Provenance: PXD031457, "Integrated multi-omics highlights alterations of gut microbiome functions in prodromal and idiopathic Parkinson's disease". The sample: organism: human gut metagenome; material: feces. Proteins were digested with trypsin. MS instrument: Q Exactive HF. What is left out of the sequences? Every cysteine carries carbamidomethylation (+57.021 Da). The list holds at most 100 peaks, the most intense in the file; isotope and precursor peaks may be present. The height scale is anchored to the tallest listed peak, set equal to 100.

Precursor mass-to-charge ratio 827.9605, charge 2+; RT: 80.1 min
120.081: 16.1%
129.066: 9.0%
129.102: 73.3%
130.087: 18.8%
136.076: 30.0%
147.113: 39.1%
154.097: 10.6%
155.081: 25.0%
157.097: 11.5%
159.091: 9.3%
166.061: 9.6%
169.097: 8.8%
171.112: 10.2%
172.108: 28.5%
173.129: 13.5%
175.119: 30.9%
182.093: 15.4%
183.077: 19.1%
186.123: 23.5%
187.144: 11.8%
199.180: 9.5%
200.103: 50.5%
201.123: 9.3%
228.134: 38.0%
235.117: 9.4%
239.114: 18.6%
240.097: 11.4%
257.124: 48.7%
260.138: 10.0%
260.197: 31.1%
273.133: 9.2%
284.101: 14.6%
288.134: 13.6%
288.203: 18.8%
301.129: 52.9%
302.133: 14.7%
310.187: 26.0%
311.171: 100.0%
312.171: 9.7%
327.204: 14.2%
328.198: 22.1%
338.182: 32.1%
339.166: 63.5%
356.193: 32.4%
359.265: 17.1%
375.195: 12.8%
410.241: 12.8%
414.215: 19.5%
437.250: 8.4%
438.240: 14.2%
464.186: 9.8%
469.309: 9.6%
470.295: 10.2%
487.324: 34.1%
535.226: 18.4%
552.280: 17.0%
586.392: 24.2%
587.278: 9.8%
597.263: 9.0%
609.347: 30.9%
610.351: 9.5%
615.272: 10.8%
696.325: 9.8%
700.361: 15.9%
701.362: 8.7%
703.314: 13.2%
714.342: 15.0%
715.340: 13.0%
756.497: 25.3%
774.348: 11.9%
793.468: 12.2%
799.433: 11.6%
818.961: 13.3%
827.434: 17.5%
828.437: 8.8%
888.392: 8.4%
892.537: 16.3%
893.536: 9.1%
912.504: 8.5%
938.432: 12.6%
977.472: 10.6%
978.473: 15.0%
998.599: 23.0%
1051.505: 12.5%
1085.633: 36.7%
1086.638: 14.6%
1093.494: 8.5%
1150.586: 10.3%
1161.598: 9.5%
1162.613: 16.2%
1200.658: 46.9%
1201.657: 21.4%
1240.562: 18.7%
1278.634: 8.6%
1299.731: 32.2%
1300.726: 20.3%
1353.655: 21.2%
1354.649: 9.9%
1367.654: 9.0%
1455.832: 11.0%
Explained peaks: 147.11 y1 +K | 260.20 y2 +L | 359.27 y3 +V | 487.32 y4 +Q | 586.39 y5 +V | 756.50 y7 +GL | 998.60 y10 +GGQ | 1085.63 y11 +S | 1200.66 y12 +D | 1299.73 y13 +V | 200.10 b2 +QA | 257.12 b3 +G | 356.19 b4 +V | 714.34 b8 | 129.10 y1-H2O | 130.09 y1-NH3 | 470.30 y4-NH3 | 182.09 b2-H2O | 183.08 b2-NH3 | 239.11 b3-H2O | 240.10 b3-NH3 | 338.18 b4-H2O | 339.17 b4-NH3 | 437.25 b5-H2O | 552.28 b6-H2O | 696.33 b8-H2O | 938.43 b11-H2O | 1150.59 b13-H2O | 1278.63 b14-H2O | 172.11 a2 | 328.20 a4 | 818.96 precursor-H2O++ | 129.07 int(AG) | 157.10 int(GV) | 171.11 int(GL) | 228.13 int(VQ) | 302.13 int(VDS) | 327.20 int(VQV) | 715.34 b8 iso1 | 1086.64 y11 iso1 | 1201.66 y12 iso1 | 1300.73 y13 iso1
Top candidate: QAGVVDSGGQGLVQVLK
Confidence: firm, 99%
Molecular formula: C71H123N21O24
Intensity explained: 52%
Bonds covered: 13 of 16
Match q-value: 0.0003
Residues whose order the peaks leave open: Q1-A2, G9-Q10, G11-L12